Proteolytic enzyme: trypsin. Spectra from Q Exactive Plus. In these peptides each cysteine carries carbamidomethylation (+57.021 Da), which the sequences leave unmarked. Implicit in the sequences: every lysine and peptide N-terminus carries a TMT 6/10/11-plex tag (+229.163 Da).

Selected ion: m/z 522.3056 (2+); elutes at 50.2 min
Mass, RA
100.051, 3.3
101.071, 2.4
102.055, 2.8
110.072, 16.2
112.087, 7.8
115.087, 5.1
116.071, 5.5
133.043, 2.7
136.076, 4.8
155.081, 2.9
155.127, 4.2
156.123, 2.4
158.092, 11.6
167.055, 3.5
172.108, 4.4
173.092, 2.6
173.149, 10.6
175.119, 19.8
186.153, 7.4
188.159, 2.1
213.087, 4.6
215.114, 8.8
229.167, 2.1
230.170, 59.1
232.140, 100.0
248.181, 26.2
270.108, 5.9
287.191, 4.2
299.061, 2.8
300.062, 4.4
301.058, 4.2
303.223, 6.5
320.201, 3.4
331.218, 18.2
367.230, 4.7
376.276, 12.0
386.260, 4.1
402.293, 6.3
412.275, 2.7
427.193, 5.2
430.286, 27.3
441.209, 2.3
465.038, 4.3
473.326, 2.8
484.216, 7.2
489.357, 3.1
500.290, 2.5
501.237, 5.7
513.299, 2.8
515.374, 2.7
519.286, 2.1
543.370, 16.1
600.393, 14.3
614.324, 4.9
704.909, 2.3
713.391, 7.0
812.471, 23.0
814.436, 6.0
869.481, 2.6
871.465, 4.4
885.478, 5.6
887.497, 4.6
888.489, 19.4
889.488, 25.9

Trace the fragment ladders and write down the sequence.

The precursor's neutral mass is 1042.597 Da, given m/z 522.3056 and charge 2+.

y ladder from the C-terminus, baseline water + proton = 19.018:
y1 175.119: +156.101 = R
y2 232.140: +57.021 = G
y? 501.237: +269.097 = unidentified residues
y? 614.324: +113.087 = L/I
y? 713.391: +99.067 = V
Delta mass, final y ion to intact peptide (MH+): 330.21 = T with the terminal +229.16

Reading the b ions from the N-terminus, with a proton (1.007) as the start:
b1 331.218: +330.211 = T with the terminal +229.16
b2 430.286: +99.068 = V
b3 543.370: +113.084 = L/I
b4 600.393: +57.023 = G
b6 812.471: +212.078 = a gap (could be D + P, in either order)
The last b ion falls 213.12 short of MH+ minus water, which corresponds to a gap (could be G + R, or N + V, in either order)

These singly charged ions give only part of the sequence: TVLG<212.078>GR. Mass does not tell L from I, so L stands for either.

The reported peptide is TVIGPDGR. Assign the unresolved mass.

212.078: PD, 212.080 by calculation
Total: 1042.597 Da calculated, 1042.597 Da from the precursor.

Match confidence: 0.99
Labelled peaks: 175.119 -> y1 | 232.140 -> y2 | 501.237 -> y5 | 614.324 -> y6 | 713.391 -> y7 | 331.218 -> b1 | 430.286 -> b2 | 543.370 -> b3 | 600.393 -> b4 | 812.471 -> b6 | 158.092 -> y1-17 | 215.114 -> y2-17 | 427.193 -> y4-17 | 484.216 -> y5-17 | 412.275 -> b2-18 | 303.223 -> a1 | 402.293 -> a2 | 515.374 -> a3 | 513.299 -> prec-18(2+) | 155.081 -> int. GP | 213.087 -> int. PD | 270.108 -> int. GPD | 112.087 -> imm. R-17 | 230.170 -> tag ion